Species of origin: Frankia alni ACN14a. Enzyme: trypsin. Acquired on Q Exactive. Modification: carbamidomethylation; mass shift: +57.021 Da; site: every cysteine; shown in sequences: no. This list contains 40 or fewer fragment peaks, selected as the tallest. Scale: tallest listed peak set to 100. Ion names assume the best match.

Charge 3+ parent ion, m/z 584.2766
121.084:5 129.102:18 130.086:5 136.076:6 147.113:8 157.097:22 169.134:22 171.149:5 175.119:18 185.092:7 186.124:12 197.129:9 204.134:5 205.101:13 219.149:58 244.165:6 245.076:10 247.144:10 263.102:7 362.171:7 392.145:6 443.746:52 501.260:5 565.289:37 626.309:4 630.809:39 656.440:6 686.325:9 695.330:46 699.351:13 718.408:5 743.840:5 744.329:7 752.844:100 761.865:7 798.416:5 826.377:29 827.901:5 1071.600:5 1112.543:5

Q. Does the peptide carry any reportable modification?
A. Nope.

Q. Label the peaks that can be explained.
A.
175.119 y1
443.746 y8^2
501.260 y9^2
565.289 y11^2
630.809 y12^2
695.330 y13^2
752.844 y14^2
826.377 y15^2
247.144 b2
362.171 b3
699.351 y6-NH3
798.416 y7-NH3
1112.543 y11-NH3
686.325 y13-H2O^2
743.840 y14-H2O^2
744.329 y14-NH3^2
219.149 a2
245.076 internal-DE
263.102 internal-FD
392.145 internal-FDE

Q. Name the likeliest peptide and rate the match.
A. VFDEMGADAVAEANRR, confident

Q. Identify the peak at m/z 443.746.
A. mz=443.746; ion=y8^2; description=the last 8 residues (AVAEANRR), charge 2+

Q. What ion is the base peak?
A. The peak at m/z 752.844 belongs to y14^2, i.e. the last 14 residues (DEMGADAVAEANRR), charge 2+.

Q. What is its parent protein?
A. Acyl-CoA transferases/carnitine dehydratase (FRAAL4675, Q0RGR9), residues 266 to 281.